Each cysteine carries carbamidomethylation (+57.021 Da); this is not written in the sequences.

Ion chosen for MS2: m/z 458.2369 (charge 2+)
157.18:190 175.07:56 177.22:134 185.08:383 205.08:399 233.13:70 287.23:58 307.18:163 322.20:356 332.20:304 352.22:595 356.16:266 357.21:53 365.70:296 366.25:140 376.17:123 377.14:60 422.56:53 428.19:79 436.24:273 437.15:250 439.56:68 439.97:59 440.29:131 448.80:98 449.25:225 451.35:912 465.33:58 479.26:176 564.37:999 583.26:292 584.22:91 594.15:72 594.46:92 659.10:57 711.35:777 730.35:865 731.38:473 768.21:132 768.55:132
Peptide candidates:
* FGFIEFR, probability 99%
Monoisotopic mass: 914.4650 Da
Mass error: -6.3 ppm
Bond coverage: 6 of 6
Source protein: RRM domain-containing protein (AB1Y20_020629, A0AB34JXX6)
Taxon: Prymnesium parvum
Matched peaks: y1 = 175.07; y2 = 322.20; y3 = 451.35; y4 = 564.37; y5 = 711.35; y5^2 = 356.16; y6 = 768.21; b2 = 205.08; b3 = 352.22; b4 = 465.33; b5 = 594.46; y1-H2O = 157.18; a2 = 177.22; precursor-H2O^2 = 449.25

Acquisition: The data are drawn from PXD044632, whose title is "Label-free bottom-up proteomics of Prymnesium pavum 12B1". Species: Prymnesium parvum. Sample conditions: strain: 12B1; material: lyophilized cell pellet; extract: tryptic peptides (urea/SDS lysate). Proteins were digested with trypsin. The peptide ions were fragmented by CID; the mass spectrometer was Orbitrap Fusion. Fragment masses are of low resolution, good to about 0.5 m/z.